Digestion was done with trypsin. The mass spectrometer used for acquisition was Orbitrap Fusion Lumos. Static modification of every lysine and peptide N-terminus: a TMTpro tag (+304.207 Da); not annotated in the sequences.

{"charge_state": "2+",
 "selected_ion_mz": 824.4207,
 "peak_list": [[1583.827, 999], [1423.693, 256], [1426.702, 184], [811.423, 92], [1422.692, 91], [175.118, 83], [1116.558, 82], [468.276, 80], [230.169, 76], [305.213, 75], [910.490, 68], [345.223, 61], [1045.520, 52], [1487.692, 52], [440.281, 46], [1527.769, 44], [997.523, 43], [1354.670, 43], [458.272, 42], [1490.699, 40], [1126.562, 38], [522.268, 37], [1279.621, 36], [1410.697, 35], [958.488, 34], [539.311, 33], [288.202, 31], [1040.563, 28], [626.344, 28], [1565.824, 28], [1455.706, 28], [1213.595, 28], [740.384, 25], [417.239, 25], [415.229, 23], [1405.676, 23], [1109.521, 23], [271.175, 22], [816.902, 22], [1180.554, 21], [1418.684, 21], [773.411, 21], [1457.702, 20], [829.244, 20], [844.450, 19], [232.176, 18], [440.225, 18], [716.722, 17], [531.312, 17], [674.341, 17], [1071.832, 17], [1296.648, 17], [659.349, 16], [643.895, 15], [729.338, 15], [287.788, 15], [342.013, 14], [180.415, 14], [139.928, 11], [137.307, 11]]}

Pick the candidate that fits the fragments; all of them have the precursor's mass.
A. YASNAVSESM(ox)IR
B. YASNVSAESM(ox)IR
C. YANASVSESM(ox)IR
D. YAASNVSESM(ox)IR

The answer is YASNAVSESM(ox)IR, option A. Matched b and y ions stand at 14 for A, 12 for B, 12 for C and 12 for D.

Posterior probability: 0.99
Ions assigned: 175.118 (y1) | 271.175 (y2-NH3) | 288.202 (y2) | 305.213 (cleaved tag) | 440.281 (a1) | 458.272 (y4-CH4SO) | 468.276 (b1) | 522.268 (y4) | 539.311 (b2) | 626.344 (b3) | 674.341 (y6-CH4SO) | 740.384 (b4) | 773.411 (y7-CH4SO) | 811.423 (b5) | 844.450 (y8-CH4SO) | 910.490 (b6) | 958.488 (y9-CH4SO) | 997.523 (b7) | 1045.520 (y10-CH4SO) | 1109.521 (y10) | 1116.558 (y11-CH4SO) | 1126.562 (b8) | 1180.554 (y11) | 1213.595 (b9) | 1455.706 (b11-H2O)